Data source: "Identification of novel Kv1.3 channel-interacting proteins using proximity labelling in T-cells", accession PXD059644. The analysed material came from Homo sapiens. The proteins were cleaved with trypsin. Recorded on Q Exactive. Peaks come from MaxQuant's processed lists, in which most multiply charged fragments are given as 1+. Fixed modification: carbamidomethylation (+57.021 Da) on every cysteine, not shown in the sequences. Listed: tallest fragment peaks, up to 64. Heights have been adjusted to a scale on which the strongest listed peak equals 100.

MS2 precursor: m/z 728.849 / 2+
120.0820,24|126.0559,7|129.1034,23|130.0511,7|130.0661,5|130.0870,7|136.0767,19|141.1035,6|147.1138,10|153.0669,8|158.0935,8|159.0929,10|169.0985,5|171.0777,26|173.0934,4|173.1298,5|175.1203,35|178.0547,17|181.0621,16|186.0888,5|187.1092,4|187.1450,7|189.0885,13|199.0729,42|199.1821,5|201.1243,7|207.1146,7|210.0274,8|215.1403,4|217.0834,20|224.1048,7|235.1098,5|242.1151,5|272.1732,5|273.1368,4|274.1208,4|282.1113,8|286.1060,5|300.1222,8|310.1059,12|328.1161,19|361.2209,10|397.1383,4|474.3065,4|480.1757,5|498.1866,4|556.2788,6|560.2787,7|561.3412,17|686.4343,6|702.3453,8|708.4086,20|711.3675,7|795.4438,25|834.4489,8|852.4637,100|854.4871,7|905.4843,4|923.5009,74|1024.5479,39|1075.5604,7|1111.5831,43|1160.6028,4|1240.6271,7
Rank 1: ESESTAGSFSLSVR
Estimated confidence: confident
PTMs: none | Formula: C60H97N17O25 | Theoretical neutral mass: 1455.6842 Da | Cleavages seen: 11 of 13 | Organism: Homo sapiens | Measured neutral mass: 1455.683 Da | Order not fixed by the main ion series: E1-S2, S12-V13
Fragment matches:
  120.08 immonium F
  158.09 y1-NH3
  169.10 internal SV-H2O
  173.09 internal TA
  173.13 internal SL-CO
  175.12 y1
  187.11 internal SV
  189.09 a2
  199.07 b2-H2O
  201.12 internal SL
  207.11 internal SF-CO
  217.08 b2
  235.11 internal SF
  328.12 b3-H2O
  361.22 y3
  474.31 y4
  561.34 y5
  708.41 y6
  795.44 y7
  834.45 y8-H2O
  852.46 y8
  905.48 y9-H2O
  923.50 y9
  1024.55 y10
  1111.58 y11
  1240.63 y12